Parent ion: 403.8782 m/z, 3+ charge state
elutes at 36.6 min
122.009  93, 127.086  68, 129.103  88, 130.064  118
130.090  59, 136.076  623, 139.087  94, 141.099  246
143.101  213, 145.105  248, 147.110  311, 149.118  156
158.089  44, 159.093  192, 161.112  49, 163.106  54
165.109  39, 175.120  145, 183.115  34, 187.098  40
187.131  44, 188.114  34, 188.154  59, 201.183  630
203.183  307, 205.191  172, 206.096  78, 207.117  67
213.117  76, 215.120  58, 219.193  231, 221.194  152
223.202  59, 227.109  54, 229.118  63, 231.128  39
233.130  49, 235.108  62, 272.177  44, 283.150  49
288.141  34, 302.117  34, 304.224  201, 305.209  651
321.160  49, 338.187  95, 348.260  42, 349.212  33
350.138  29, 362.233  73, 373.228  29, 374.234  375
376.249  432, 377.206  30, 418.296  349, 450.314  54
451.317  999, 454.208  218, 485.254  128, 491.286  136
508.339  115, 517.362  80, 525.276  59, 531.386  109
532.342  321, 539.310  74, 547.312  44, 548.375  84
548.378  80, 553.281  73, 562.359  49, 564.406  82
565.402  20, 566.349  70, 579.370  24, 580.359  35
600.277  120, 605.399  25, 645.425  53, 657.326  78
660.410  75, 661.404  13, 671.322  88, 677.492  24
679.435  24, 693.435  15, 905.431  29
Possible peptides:
1) [+304.2054]-AYADFYR (prob. 0.99)
Chemical formula: C50[13C]7H80N13[15N]O15; Monoisotopic mass: 1208.6133 Da; Precursor error: -0.4 ppm; Cleavages seen: 6 of 6; Source protein: Cytochrome c oxidase subunit 6C (COX6C, P09669); Measured neutral mass: 1208.613 Da
Annotated peaks: 136.08 Imm-Y; 158.09 y1-NH3; 175.12 y1; 321.16 y2-NH3; 338.19 y2; 348.26 a1; 376.25 b1; 485.25 y3; 539.31 b2; 600.28 y4; 671.32 y5

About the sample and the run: Sample source (organism): Homo sapiens. The sample: strain: Calu-3; material: cells. Digestion: trypsin. Tandem mass spectra were obtained on TripleTOF 5600.